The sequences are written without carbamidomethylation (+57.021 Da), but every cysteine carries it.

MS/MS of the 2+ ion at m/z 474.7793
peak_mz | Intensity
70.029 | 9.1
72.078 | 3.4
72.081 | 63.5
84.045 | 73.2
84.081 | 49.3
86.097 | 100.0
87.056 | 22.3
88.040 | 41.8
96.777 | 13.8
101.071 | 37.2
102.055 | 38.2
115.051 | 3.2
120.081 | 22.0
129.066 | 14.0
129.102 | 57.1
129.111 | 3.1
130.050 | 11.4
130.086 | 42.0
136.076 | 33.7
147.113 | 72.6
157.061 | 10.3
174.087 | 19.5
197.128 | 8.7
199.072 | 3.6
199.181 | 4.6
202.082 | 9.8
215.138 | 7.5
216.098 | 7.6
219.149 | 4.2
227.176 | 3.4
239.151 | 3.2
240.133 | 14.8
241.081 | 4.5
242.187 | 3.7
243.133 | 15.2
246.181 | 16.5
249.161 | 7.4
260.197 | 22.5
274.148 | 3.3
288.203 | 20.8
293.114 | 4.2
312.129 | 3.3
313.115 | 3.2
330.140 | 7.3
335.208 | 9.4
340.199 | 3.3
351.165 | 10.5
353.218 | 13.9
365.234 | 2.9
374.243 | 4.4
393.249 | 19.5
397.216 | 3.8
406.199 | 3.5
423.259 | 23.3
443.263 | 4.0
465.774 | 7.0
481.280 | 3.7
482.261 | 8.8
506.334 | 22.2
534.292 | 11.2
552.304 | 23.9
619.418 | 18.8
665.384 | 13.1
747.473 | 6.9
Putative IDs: {"NSQILFVK": 0.99}
PTMs: none; Backbone bonds with an ion: 6 of 7; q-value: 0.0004; From protein: Amidase enhancer (lytB, Q02113); Neutral mass: 947.544 Da; Order not shown by the fragments: N1-S2
Peak labels: 72.081: V immonium; 84.045: Q-NH3 immonium; 84.081: K-NH3 immonium; 86.097: L/I immonium; 87.056: a1+; 101.071: Q immonium; 120.081: F immonium; 129.102: y1-H2O+; 130.086: y1-NH3+; 147.113: y1+; 174.087: a2+; 199.181: int. IL-CO; 202.082: b2+; 216.098: int. SQ; 227.176: int. IL; 246.181: y2+; 312.129: b3-H2O+; 313.115: b3-NH3+; 330.140: b3+; 374.243: y6++; 393.249: y3+; 465.774: parent-H2O++; 506.334: y4+; 619.418: y5+; 747.473: y6+

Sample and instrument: The study covers Escherichia coli and Bacillus subtilis subsp. subtilis 6051-HGW. Recorded for this sample: strain: ATCC 6051; material: cells; medium: Bacillus minimal medium with glucose; treatment: glucose-2-13C labeling; dose: 0% 13C2 glucose (natural abundance). Digest: trypsin. MS/MS on Q Exactive Plus, fragmentation by HCD.